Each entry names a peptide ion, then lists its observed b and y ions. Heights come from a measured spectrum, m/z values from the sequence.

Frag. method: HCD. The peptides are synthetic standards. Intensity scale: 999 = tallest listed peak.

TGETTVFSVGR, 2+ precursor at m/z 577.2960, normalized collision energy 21
* 159.076; 164 = b(2)
* 175.119; 23 = y(1)
* 232.140; 153 = y(2)
* 288.119; 333 = b(3)
* 331.209; 79 = y(3)
* 332.692; 2 = y(6)²⁺
* 383.216; 4 = y(7)²⁺
* 389.167; 219 = b(4)
* 418.241; 300 = y(4)
* 433.740; 29 = y(8)²⁺
* 490.214; 113 = b(5)
* 498.261; 95 = y(9)²⁺
* 526.772; 22 = y(10)²⁺
* 565.309; 999 = y(5)
* 589.283; 199 = b(6)
* 664.378; 377 = y(6)
* 736.351; 51 = b(7)
* 765.425; 316 = y(7)
* 823.383; 15 = b(8)
* 866.473; 325 = y(8)
* 922.452; 9 = b(9)
* 979.473; 7 = b(10)
* 995.516; 49 = y(9)
* 1052.537; 24 = y(10)

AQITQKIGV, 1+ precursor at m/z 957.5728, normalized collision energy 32
* 200.103; 854 = b(2)
* 288.192; 22 = y(3)
* 313.187; 425 = b(3)
* 414.235; 370 = b(4)
* 416.287; 453 = y(4)
* 542.293; 307 = b(5)
* 544.345; 97 = y(5)
* 645.393; 138 = y(6)
* 670.388; 212 = b(6)
* 758.477; 35 = y(7)
* 783.472; 999 = b(7)
* 840.494; 177 = b(8)

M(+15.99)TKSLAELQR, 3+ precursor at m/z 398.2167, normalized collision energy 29
* 175.119; 505 = y(1)
* 208.634; 80 = y(3)²⁺
* 249.090; 40 = b(2)
* 303.178; 601 = y(2)
* 416.262; 999 = y(3)
* 464.217; 93 = b(4)
* 472.780; 31 = y(8)²⁺
* 545.304; 954 = y(4)
* 577.301; 195 = b(5)
* 616.341; 401 = y(5)
* 648.339; 125 = b(6)
* 729.425; 36 = y(6)
* 816.457; 152 = y(7)

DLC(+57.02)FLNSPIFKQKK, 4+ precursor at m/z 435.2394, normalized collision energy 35
* 147.113; 887 = y(1)
* 229.118; 395 = b(2)
* 275.208; 170 = y(2)
* 296.860; 48 = y(7)³⁺
* 339.719; 78 = y(5)²⁺
* 389.149; 688 = b(3)
* 396.261; 79 = y(6)²⁺
* 403.266; 113 = y(3)
* 444.787; 999 = y(7)²⁺
* 488.303; 373 = y(8)²⁺
* 531.361; 170 = y(4)
* 536.217; 73 = b(4)
* 545.324; 185 = y(9)²⁺
* 678.430; 458 = y(5)
* 791.514; 205 = y(6)
* 888.567; 285 = y(7)

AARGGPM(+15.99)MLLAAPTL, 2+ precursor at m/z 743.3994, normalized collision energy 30
* 132.102; 39 = y(1)
* 143.081; 27 = b(2)
* 233.150; 153 = y(2)
* 329.160; 15 = b(7)²⁺
* 330.202; 999 = y(3)
* 394.681; 111 = b(8)²⁺
* 401.239; 128 = y(4)
* 451.223; 332 = b(9)²⁺
* 507.765; 207 = b(10)²⁺
* 543.283; 135 = b(11)²⁺
* 578.802; 20 = b(12)²⁺
* 657.314; 51 = b(7)
* 788.354; 100 = b(8)
* 901.438; 117 = b(9)
* 1014.522; 129 = b(10)
* 1085.559; 165 = b(11)
* 1156.597; 621 = b(12)
* 1187.616; 25 = y(12)

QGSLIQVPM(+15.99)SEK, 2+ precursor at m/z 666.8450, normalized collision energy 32
* 147.113; 51 = y(1)
* 186.087; 145 = b(2)
* 273.119; 159 = b(3)
* 276.155; 20 = y(2)
* 363.187; 87 = y(3)
* 386.203; 100 = b(4)
* 474.247; 9 = y(8)²⁺
* 499.287; 44 = b(5)
* 510.223; 31 = y(4)
* 607.276; 999 = y(5)
* 627.346; 14 = b(6)
* 706.344; 274 = y(6)
* 726.414; 12 = b(7)
* 834.403; 311 = y(7)
* 947.487; 198 = y(8)
* 1060.571; 52 = y(9)
* 1147.603; 39 = y(10)
* 1186.577; 5 = b(11)
* 1204.624; 27 = y(11)